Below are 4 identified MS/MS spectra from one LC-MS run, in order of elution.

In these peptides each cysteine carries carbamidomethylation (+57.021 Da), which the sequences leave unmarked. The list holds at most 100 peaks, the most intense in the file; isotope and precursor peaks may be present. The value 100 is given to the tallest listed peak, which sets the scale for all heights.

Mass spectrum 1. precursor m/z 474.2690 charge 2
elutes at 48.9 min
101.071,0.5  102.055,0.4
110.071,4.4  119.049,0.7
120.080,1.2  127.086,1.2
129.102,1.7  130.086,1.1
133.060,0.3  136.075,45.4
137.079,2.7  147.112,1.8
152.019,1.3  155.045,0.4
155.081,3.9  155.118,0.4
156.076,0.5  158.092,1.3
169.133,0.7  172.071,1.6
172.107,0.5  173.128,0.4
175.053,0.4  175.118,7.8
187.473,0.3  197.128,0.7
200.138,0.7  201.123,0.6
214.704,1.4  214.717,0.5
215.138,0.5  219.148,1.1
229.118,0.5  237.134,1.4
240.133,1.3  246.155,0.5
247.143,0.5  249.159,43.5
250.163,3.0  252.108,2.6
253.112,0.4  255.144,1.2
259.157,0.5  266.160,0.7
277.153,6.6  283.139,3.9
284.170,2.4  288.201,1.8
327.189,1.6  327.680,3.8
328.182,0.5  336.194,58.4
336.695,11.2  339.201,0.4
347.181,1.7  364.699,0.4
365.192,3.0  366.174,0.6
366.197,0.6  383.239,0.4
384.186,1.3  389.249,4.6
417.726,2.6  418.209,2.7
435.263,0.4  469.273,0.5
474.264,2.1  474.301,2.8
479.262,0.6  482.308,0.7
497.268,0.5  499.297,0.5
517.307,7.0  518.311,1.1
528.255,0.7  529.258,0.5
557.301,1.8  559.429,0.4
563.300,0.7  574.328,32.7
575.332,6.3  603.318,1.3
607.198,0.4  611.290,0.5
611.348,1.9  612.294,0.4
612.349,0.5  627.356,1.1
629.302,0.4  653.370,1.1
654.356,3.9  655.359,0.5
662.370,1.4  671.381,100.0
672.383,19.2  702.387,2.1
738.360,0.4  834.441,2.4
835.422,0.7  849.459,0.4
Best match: IYPGQTLR, probability 99%
Labelled peaks: 101.071 imm. Q | 127.086 internal-PG-CO | 136.075 imm. Y | 137.079 imm. Y isotope | 155.081 internal-PG | 158.092 y1-NH3 | 175.118 y1 | 197.128 internal-TL-H2O | 215.138 internal-TL | 249.159 a2 | 250.163 a2 isotope | 259.157 y4^2 | 277.153 b2 | 283.139 internal-PGQ | 288.201 y2 | 327.189 y6-H2O^2 | 327.680 y6-NH3^2 | 328.182 y6-NH3^2 isotope | 336.194 y6^2 | 336.695 y6^2 isotope | 384.186 internal-PGQT | 389.249 y3 | 417.726 y7^2 | 474.264 prec^2 | 497.268 internal-PGQTL | 499.297 y4-H2O | 517.307 y4 | 518.311 y4 isotope | 557.301 y5-NH3 | 574.328 y5 | 575.332 y5 isotope | 653.370 y6-H2O | 654.356 y6-NH3 | 655.359 y6-NH3 isotope | 671.381 y6 | 672.383 y6 isotope | 834.441 y7

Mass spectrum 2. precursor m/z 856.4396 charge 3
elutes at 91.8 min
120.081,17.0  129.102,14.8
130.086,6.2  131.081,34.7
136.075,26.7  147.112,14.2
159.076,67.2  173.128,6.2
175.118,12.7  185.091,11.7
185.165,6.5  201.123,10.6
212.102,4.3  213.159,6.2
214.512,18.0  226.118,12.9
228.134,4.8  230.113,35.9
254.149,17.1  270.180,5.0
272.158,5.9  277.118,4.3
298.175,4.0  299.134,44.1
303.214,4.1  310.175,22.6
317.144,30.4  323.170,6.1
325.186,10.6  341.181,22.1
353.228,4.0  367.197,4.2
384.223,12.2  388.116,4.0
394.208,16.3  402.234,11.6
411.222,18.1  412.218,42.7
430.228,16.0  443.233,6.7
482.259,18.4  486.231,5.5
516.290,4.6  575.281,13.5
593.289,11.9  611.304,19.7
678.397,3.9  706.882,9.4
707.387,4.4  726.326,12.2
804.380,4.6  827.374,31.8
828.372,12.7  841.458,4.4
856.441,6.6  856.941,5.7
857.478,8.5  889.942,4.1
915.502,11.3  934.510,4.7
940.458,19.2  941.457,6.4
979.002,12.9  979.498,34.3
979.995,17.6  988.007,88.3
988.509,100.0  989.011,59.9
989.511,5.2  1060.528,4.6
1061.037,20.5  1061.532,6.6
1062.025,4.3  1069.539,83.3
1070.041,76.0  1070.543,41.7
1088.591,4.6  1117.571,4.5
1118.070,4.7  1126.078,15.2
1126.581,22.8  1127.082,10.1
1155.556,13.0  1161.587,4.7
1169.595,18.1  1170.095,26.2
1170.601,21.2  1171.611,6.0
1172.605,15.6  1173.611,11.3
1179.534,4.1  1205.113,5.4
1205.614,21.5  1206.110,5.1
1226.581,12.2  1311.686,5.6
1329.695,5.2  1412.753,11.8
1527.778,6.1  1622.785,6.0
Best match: SAASLYPVRPEVAANTLTDEATYK, probability 99%
Labelled peaks: 129.102 y1-H2O | 130.086 y1-NH3 | 131.081 a2 | 136.075 imm. Y | 147.112 y1 | 159.076 b2 | 173.128 internal-SL-CO | 201.123 internal-SL | 212.102 b3-H2O | 230.113 b3 | 254.149 internal-ASL-H2O | 272.158 internal-ASL | 299.134 b4-H2O | 310.175 y2 | 317.144 b4 | 353.228 internal-PVR | 402.234 a5 | 411.222 y3 | 412.218 b5-H2O | 430.228 b5 | 482.259 y4 | 516.290 internal-YPVR | 575.281 b6-H2O | 593.289 b6 | 611.304 y5 | 706.882 b14^2 | 707.387 b14^2 isotope | 726.326 y6 | 827.374 y7 | 828.372 y7 isotope | 856.441 prec^3 | 889.942 y16^2 | 940.458 y8 | 941.457 y8 isotope | 979.002 b19^2 | 979.498 y18-NH3^2 | 979.995 y18-NH3^2 isotope | 988.007 y18^2 | 988.509 y18^2 isotope | 989.011 y18^2 2nd isotope | 989.511 y18^2 3rd isotope | 1060.528 y19-H2O^2 | 1069.539 y19^2 | 1070.041 y19^2 isotope | 1070.543 y19^2 2nd isotope | 1117.571 y20-NH3^2 | 1118.070 y20-NH3^2 isotope | 1126.078 y20^2 | 1126.581 y20^2 isotope | 1127.082 y20^2 2nd isotope | 1155.556 y10 | 1169.595 y21^2 | 1170.095 y21^2 isotope | 1170.601 y21^2 2nd isotope | 1205.113 y22^2 | 1226.581 y11 | 1412.753 b14 | 1622.785 y15

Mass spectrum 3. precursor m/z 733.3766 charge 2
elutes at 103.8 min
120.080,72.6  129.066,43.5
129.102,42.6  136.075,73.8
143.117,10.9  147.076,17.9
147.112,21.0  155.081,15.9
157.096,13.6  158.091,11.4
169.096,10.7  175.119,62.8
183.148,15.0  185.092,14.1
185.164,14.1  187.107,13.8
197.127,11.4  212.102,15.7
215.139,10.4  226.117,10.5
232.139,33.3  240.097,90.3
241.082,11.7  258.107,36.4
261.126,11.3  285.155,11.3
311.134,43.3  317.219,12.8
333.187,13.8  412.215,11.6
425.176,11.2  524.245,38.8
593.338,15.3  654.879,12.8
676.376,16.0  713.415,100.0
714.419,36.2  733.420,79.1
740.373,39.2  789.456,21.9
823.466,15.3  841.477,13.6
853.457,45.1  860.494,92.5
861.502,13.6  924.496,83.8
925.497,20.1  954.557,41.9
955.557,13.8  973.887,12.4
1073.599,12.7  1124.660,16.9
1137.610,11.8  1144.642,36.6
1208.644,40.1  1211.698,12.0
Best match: EQANVALM[Oxidation]FLTGR, probability 99%
Labelled peaks: 120.080 imm. F | 158.091 y1-NH3 | 175.119 y1 | 197.127 internal-LT-H2O | 215.139 internal-LT | 232.139 y2 | 240.097 b2-H2O | 241.082 b2-NH3 | 258.107 b2 | 261.126 internal-LM[Oxidation] | 285.155 internal-ANV | 311.134 b3-H2O | 333.187 y3 | 425.176 b4-H2O | 524.245 b5-H2O | 593.338 y5 | 676.376 y6-CH4SO | 740.373 y6 | 789.456 y7-CH4SO | 853.457 y7 | 860.494 y8-CH4SO | 861.502 y8-CH4SO isotope | 924.496 y8 | 925.497 y8 isotope | 1137.610 y10 | 1144.642 y11-CH4SO | 1208.644 y11
Probably mixed in: VGPSGLLQPLADGLK, 2+, precursor 732.92. Ions: 147.112 y1 | 157.096 b2 | 317.219 y3 | 713.415 y7 | 841.477 y8 | 954.557 y9 | 1124.660 y11 | 1211.698 y12

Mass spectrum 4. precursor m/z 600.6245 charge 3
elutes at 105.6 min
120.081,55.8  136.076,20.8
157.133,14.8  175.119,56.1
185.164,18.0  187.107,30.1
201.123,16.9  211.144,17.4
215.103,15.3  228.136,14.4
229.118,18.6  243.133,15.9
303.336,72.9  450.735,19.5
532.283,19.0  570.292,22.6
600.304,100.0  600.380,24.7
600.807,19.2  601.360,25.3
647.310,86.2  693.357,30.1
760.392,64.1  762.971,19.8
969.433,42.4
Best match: DVVHELM[Oxidation]EALDTQQR, probability 99%
Labelled peaks: 175.119 y1 | 187.107 a2 | 201.123 internal-LD-CO | 215.103 b2 | 229.118 internal-LD | 243.133 internal-EL | 532.283 y4 | 647.310 y5 | 693.357 b6 | 760.392 y6 | 969.433 b8

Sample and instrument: Enzyme used for proteolysis: trypsin. Spectra from Q Exactive HF.